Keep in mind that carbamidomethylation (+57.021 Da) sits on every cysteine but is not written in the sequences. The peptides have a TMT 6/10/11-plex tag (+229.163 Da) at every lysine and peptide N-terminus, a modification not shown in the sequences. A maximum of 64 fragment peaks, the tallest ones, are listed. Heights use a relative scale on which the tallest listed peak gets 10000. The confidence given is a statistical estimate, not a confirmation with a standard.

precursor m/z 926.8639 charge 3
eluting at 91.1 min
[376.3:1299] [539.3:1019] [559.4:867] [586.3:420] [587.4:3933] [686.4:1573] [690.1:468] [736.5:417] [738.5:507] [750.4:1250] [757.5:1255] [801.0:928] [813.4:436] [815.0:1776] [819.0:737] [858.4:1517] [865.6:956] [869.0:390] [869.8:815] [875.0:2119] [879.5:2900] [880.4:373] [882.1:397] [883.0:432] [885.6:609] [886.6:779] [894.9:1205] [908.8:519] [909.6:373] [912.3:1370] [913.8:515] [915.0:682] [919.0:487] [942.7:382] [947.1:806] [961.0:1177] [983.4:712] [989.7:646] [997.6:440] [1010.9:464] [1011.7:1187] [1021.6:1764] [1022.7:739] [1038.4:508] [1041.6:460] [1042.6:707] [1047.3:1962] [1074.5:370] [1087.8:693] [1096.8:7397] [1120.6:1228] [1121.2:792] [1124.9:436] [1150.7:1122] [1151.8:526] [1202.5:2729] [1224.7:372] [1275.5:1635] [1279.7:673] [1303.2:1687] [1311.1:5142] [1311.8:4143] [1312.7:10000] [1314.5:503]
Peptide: KPEEVTKEEYTAFYK
Assignment confidence: 99%
Modified residues: only the fixed ones | Formula: C118[13C]16H208N22[15N]4O36 | Mass error: +1.3 ppm | Explained intensity: 48% | Bond coverage: 12 of 14 | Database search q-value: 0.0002 | Precursor neutral mass: 2777.570 Da | Residues whose order the peaks leave open: P2-E4
Identified fragments: 376.3 [y1]; 539.3 [y2]; 559.4 [a1]; 587.4 [b1]; 686.4 [y3]; 750.4 [b7++]; 757.5 [y4]; 815.0 [b8++]; 819.0 [y9++]; 858.4 [y5]; 869.8 [y10++]; 879.5 [b9++]; 919.0 [y11++]; 942.7 [b4]; 961.0 [b10++]; 1011.7 [b11++]; 1021.6 [y6]; 1022.7 [y6 13C]; 1041.6 [b5]; 1047.3 [b12++]; 1096.8 [y14++]; 1120.6 [b13++]; 1150.7 [y7]; 1151.8 [y7 13C]; 1202.5 [b14++]; 1279.7 [y8]

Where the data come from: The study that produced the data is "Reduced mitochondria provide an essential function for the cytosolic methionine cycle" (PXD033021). Origin (species): Paratrimastix pyriformis. Conditions of this sample: material: cells; tmt channels: differential centrifugation subcellular fractions (LOPIT). Proteolytic enzyme: trypsin. Instrument used: Orbitrap Fusion. Fragmentation used: CID. Fragments were measured at unit resolution, so match them within 0.5 m/z.